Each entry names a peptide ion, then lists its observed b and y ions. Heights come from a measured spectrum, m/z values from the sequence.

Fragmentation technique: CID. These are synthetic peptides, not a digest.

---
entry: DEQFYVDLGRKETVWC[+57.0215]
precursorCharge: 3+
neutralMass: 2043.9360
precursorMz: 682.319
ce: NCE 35
m_z: [245.077,365.128,373.135,464.196,489.745,518.256,520.204,565.244,574.798,612.288,632.311,676.336,683.267,740.857,763.377,782.336,791.381,822.381,836.911,840.915,897.362,900.941,933.955,965.462,978.483,1010.447,1035.504,1067.468,1148.588,1223.569]
rel_int: [7,4,8,1,1,3,8,1,7,1,13,1,1,1,61,3,2,1,100,14,1,86,19,1,1,2,1,1,1,1]
ion: ["b2","y2","b3","y3","y7(2+)","y8(2+)","b4","y4","y9(2+)","b10(2+)","y10(2+)","b11(2+)","b5","b12(2+)","y12(2+)","b6","b13(2+)","y6","y13(2+)","b14(2+)","b7","y14(2+)","b15(2+)","y15(2+)","y7","b8","y8","b9","y9","b10"]

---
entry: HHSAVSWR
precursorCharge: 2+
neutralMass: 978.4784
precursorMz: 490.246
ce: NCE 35
m_z: [175.119,217.101,274.153,275.125,310.151,353.188,361.198,362.157,403.191,421.717,433.194,448.230,532.263,547.299,618.336,619.295,705.368,805.374,842.427]
rel_int: [2,1,1,48,1,1,1,2,1,95,4,5,3,4,16,5,100,1,9]
ion: ["y1","b4(2+)","y4(2+)","b2","b6(2+)","y6(2+)","y2","b3","b7(2+)","y7(2+)","b4","y3","b5","y4","y5","b6","y6","b7","y7"]

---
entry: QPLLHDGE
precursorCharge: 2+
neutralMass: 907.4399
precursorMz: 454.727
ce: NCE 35
m_z: [148.060,205.082,226.119,229.088,285.630,295.176,320.109,339.203,342.172,352.690,381.201,390.698,457.168,570.252,589.346,683.336,704.373,761.394,780.389]
rel_int: [3,2,3,1,1,1,3,4,4,1,1,100,1,21,4,5,3,4,5]
ion: ["y1","y2","b2","y4(2+)","y5(2+)","b5(2+)","y3","b3","y6(2+)","b6(2+)","b7(2+)","y7(2+)","y4","y5","b5","y6","b6","b7","y7"]

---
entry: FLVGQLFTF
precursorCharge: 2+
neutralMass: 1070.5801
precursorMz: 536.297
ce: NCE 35
m_z: [166.086,261.160,267.134,360.228,414.202,417.250,527.286,658.392,805.461,811.435,906.508,924.519]
rel_int: [30,6,5,1,1,1,100,1,1,1,60,2]
ion: ["y1","b2","y2","b3","y3","b4","y4","b6","b7","y7","b8","y8"]

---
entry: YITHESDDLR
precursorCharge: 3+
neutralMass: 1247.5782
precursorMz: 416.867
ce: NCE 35
m_z: [175.119,202.119,258.134,277.155,288.203,303.148,322.656,366.172,367.669,378.202,403.230,423.685,436.199,486.723,515.261,518.257,537.741,543.265,605.289,644.304,731.336,734.332,846.363,871.390,961.390,972.438]
rel_int: [1,1,1,8,20,1,1,1,1,1,2,1,3,100,1,2,1,13,2,1,1,3,1,1,1,1]
ion: ["y1","y3(2+)","b4(2+)","b2","y2","y5(2+)","b5(2+)","b6(2+)","y6(2+)","b3","y3","b7(2+)","y7(2+)","y8(2+)","b4","y4","b9(2+)","y9(2+)","y5","b5","b6","y6","b7","y7","b8","y8"]

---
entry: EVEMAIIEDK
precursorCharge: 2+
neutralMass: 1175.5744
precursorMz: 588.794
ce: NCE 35
m_z: [229.118,262.140,309.179,358.161,391.182,410.218,489.201,504.266,524.273,560.238,617.350,673.323,688.388,786.407,819.428,915.449,948.471,1030.476,1047.539]
rel_int: [4,9,1,2,27,1,2,100,8,13,34,6,31,6,12,5,19,3,2]
ion: ["b2","y2","y5(2+)","b3","y3","y7(2+)","b4","y4","y9(2+)","b5","y5","b6","y6","b7","y7","b8","y8","b9","y9"]

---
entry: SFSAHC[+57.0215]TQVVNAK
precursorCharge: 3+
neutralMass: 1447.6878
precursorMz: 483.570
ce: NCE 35
m_z: [147.113,216.134,218.150,235.108,265.622,265.668,322.140,332.193,345.637,380.222,396.161,431.261,460.190,460.237,509.724,528.766,530.236,530.330,559.258,564.285,607.801,616.280,651.798,658.388,681.335,690.266,759.436,791.314,919.373,919.467,1018.441,1056.526,1117.510]
rel_int: [1,1,1,11,1,1,1,1,1,1,2,8,9,9,3,2,16,16,1,4,100,1,1,3,2,1,1,1,1,1,1,1,1]
ion: ["y1","y4(2+)","y2","b2","b5(2+)","y5(2+)","b3","y3","b6(2+)","y7(2+)","b7(2+)","y4","b8(2+)","y8(2+)","b9(2+)","y9(2+)","b5","y5","b10(2+)","y10(2+)","y11(2+)","b11(2+)","b12(2+)","y6","y12(2+)","b6","y7","b7","b8","y8","b9","y9","b10"]

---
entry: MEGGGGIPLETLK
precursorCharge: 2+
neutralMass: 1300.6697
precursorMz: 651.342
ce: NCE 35
m_z: [260.197,261.090,318.112,361.245,375.133,407.258,432.155,435.768,464.279,489.176,490.287,521.301,602.260,603.371,699.313,700.424,812.397,813.508,870.529,927.551,941.440,984.572,1041.594,1042.487,1155.571,1170.636]
rel_int: [2,26,5,3,4,2,5,1,2,7,3,9,100,28,2,94,13,8,10,8,3,5,51,17,24,3]
ion: ["y2","b2","b3","y3","b4","y7(2+)","b5","y8(2+)","y9(2+)","b6","y4","y11(2+)","b7","y5","b8","y6","b9","y7","y8","y9","b10","y10","y11","b11","b12","y12"]